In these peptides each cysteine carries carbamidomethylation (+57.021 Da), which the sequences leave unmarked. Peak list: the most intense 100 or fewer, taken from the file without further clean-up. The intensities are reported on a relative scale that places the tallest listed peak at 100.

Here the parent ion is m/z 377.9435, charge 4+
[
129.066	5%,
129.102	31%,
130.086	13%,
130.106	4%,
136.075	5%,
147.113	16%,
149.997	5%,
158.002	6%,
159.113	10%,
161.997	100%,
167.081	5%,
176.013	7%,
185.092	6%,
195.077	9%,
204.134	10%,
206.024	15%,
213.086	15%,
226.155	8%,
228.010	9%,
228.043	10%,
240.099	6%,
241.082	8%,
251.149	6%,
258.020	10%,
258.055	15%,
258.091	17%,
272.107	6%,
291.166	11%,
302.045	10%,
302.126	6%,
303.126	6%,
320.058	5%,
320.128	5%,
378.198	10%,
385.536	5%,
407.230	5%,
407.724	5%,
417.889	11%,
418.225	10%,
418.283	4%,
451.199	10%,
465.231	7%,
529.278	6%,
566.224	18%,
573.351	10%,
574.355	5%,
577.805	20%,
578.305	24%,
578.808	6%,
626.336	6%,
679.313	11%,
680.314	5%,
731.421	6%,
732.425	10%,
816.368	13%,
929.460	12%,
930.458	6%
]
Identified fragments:
| m/z | ion |
|---|---|
| 147.113 | y1 |
| 204.134 | y2 |
| 291.166 | y3 |
| 451.199 | y4 |
| 566.224 | y5 |
| 679.313 | y6 |
| 816.368 | y7 |
| 929.460 | y8 |
| 465.231 | y8²⁺ |
| 529.278 | y9²⁺ |
| 577.805 | y10²⁺ |
| 385.536 | y10³⁺ |
| 626.336 | y11²⁺ |
| 417.889 | y11³⁺ |
| 129.102 | y1-H2O |
| 130.086 | y1-NH3 |
| 240.099 | b2-H2O |
| 241.082 | b2-NH3 |
| 573.351 | internal-PPKIH |
| 130.106 | y1-H2O isotope |
| 418.225 | y11³⁺ isotope |
| 574.355 | internal-PPKIH isotope |
| 578.305 | y10²⁺ isotope |
| 578.808 | y10²⁺ 2nd isotope |
| 680.314 | y6 isotope |
| 930.458 | y8 isotope |
Top candidate: QEPPKIHLDCSGK
ID confidence: 99%
Molecular formula: C64H105N19O21S
Share of listed intensity explained: 45%
Bonds covered: 11 of 12
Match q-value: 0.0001

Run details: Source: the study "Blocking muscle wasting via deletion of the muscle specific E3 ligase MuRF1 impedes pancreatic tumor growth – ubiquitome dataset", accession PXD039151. The analysed material came from Mus musculus. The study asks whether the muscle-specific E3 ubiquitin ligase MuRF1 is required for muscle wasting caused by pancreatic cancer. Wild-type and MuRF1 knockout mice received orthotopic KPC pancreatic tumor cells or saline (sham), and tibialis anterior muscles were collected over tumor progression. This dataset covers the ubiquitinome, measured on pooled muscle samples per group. Sample conditions: material: tibialis anterior muscle (pooled); extract: diGly (K-ε-GG) ubiquitin remnant peptide enrichment. Digest: trypsin. The mass spectrometer used was Orbitrap Fusion Lumos, with HCD as the fragmentation method.